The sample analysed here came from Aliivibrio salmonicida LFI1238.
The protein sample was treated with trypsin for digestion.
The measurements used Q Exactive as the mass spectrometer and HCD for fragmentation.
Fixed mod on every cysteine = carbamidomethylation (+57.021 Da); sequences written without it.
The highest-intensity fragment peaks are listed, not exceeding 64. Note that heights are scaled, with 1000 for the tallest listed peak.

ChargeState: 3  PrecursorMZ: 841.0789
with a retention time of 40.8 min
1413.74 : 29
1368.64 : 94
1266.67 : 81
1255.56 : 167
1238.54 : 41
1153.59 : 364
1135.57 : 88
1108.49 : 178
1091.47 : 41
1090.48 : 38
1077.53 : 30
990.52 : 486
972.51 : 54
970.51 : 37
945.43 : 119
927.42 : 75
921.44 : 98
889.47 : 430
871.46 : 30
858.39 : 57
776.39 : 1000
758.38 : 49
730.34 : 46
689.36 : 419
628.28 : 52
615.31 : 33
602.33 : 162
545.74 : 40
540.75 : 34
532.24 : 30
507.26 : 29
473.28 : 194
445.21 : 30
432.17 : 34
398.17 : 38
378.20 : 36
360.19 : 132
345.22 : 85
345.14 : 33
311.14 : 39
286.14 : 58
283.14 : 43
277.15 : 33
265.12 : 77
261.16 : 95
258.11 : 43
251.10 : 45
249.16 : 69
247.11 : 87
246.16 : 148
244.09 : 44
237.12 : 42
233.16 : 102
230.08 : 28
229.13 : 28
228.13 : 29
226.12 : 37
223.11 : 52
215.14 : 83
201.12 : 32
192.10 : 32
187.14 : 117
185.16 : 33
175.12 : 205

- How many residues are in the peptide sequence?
  22 amino acid residues.

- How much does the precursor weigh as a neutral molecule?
  2520.215 Da, which is the difference m/z − 1.00728 multiplied by 3.

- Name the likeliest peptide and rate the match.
  GLDSNKDQSYFLYTLSSEQVAR
Posterior probability: 0.99

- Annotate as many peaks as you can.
  175.12 [y1]; 187.14 [internal TL-28]; 201.12 [internal LS]; 215.14 [internal TL]; 223.11 [internal SY-28]; 228.13 [internal QV]; 229.13 [y2-17]; 233.16 [internal FL-28]; 237.12 [internal YT-28]; 244.09 [internal DQ]; 246.16 [y2]; 247.11 [internal YT-18]; 249.16 [internal LY-28]; 251.10 [internal SY]; 258.11 [internal EQ]; 261.16 [internal FL]; 265.12 [internal YT]; 277.15 [internal LY]; 283.14 [internal YF-28]; 286.14 [b3]; 311.14 [internal YF]; 345.14 [internal SEQ]; 345.22 [y3]; 360.19 [internal LYT-18]; 378.20 [internal LYT]; 398.17 [internal SYF]; 432.17 [internal SSEQ]; 445.21 [internal DSNK]; 473.28 [y4]; 545.74 [b10-18^2]; 602.33 [y5]; 615.31 [b6]; 628.28 [b11^2]; 689.36 [y6]; 730.34 [b7]; 758.38 [y7-18]; 776.39 [y7]; 858.39 [b8]; 871.46 [y8-18]; 889.47 [y8]; 927.42 [b9-18]; 945.43 [b9]; 972.51 [y9-18]; 990.52 [y9]; 1090.48 [b10-18]; 1091.47 [b10-17]; 1108.49 [b10]; 1135.57 [y10-18]; 1153.59 [y10]; 1238.54 [b11-17]; 1255.56 [b11]; 1266.67 [y11]; 1368.64 [b12]; 1413.74 [y12]

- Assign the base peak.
  The peak at m/z 776.39 is assigned to y7, which represents the last 7 residues (SSEQVAR), charge 1+.